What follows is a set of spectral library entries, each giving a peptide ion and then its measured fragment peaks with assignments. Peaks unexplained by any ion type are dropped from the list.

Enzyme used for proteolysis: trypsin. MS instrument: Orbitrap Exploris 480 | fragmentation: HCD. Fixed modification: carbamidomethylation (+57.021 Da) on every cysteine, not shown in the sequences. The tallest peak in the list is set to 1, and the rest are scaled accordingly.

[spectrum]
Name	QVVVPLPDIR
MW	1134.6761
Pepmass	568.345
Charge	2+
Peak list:
#1 (175.118,0.372) [y1]
#2 (200.138,0.459) [a2]
#3 (210.122,0.176) [b2-H2O]
#4 (228.133,0.352) [b2]
#5 (288.201,0.658) [y2]
#6 (309.190,0.229) [b3-H2O]
#7 (310.171,0.115) [b3-NH3]
#8 (326.170,0.069) [internal LPD]
#9 (327.202,0.182) [b3]
#10 (408.256,0.072) [b4-H2O]
#11 (483.255,0.118) [y4-NH3]
#12 (500.280,0.118) [y4]
#13 (710.416,1.000) [y6]
#14 (809.491,0.204) [y7]
#15 (908.553,0.408) [y8]
ID confidence: 99%

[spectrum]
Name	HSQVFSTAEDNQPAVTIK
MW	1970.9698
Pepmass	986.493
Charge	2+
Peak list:
#1 (110.070,1.000) [immonium H]
#2 (129.101,0.161) [y1-H2O]
#3 (130.085,0.112) [y1-NH3]
#4 (141.101,0.068) [internal PA-CO]
#5 (147.112,0.335) [y1]
#6 (169.096,0.205) [internal PA]
#7 (197.102,0.096) [a2]
#8 (216.096,0.184) [internal SQ]
#9 (225.097,0.802) [b2]
#10 (260.195,0.173) [y2]
#11 (268.163,0.120) [internal PAV]
#12 (315.163,0.116) [internal SQV]
#13 (335.143,0.165) [b3-H2O]
#14 (353.154,0.389) [b3]
#15 (361.241,0.530) [y3]
#16 (369.210,0.155) [internal PAVT]
#17 (424.227,0.201) [a4]
#18 (434.213,0.079) [b4-H2O]
#19 (452.221,0.640) [b4]
#20 (460.310,0.180) [y4]
#21 (571.291,0.103) [a5]
#22 (581.277,0.068) [b5-H2O]
#23 (599.288,0.398) [b5]
#24 (628.397,0.789) [y6]
#25 (664.280,0.074) [b12-NH3²⁺]
#26 (668.308,0.081) [b6-H2O]
#27 (672.790,0.186) [b12²⁺]
#28 (686.322,0.124) [b6]
#29 (721.316,0.066) [b13²⁺]
#30 (769.356,0.108) [b7-H2O]
#31 (787.367,0.090) [b7]
#32 (840.393,0.101) [b8-H2O]
#33 (858.406,0.129) [b8]
#34 (870.502,0.192) [y8]
#35 (977.478,0.349) [p-H2O²⁺]
#36 (1102.468,0.202) [b10]
#37 (1114.566,0.149) [y10]
#38 (1185.602,0.239) [y11]
#39 (1216.518,0.175) [b11]
#40 (1286.644,0.217) [y12]
#41 (1326.567,0.143) [b12-H2O]
#42 (1327.554,0.164) [b12-NH3]
#43 (1344.571,0.596) [b12]
#44 (1373.677,0.414) [y13]
#45 (1512.656,0.103) [b14]
#46 (1520.742,0.534) [y14]
#47 (1611.736,0.127) [b15]
#48 (1619.819,0.194) [y15]
#49 (1834.917,0.112) [y17]
ID confidence: 99%